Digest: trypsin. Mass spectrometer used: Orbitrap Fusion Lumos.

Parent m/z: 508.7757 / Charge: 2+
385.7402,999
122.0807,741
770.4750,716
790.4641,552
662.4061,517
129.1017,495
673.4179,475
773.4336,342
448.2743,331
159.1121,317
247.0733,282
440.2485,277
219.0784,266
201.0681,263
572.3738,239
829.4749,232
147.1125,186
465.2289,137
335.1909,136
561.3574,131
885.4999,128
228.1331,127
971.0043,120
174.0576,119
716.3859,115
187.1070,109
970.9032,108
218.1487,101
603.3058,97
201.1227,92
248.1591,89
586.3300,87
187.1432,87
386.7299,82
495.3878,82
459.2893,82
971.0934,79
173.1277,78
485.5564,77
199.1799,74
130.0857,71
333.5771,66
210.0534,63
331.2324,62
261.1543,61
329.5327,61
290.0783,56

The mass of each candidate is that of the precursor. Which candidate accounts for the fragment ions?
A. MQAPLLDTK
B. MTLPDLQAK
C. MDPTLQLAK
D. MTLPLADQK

Choose C, MDPTLQLAK. Compare the matched b and y ions: 3 for A, 4 for B, 10 for C and 2 for D.

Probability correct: 0.99
Fragment matches: y1 = 147.11 | y2 = 218.15 | y3 = 331.23 | y4 = 459.29 | y5 = 572.37 | y6 = 673.42 | y7 = 770.48 | y7++ = 385.74 | y8 = 885.50 | b2 = 247.07 | y1-H2O = 129.10 | y1-NH3 = 130.09 | y2-NH3 = 201.12 | a2 = 219.08 | internal-PTLQ = 440.25
Another precursor seems to contribute: AGVQTILSTK (2+), giving b3 = 228.13 | y2 = 248.16 | y3 = 335.19 | y4 = 448.27 | y5 = 561.36 | y6 = 662.41 | y7 = 790.46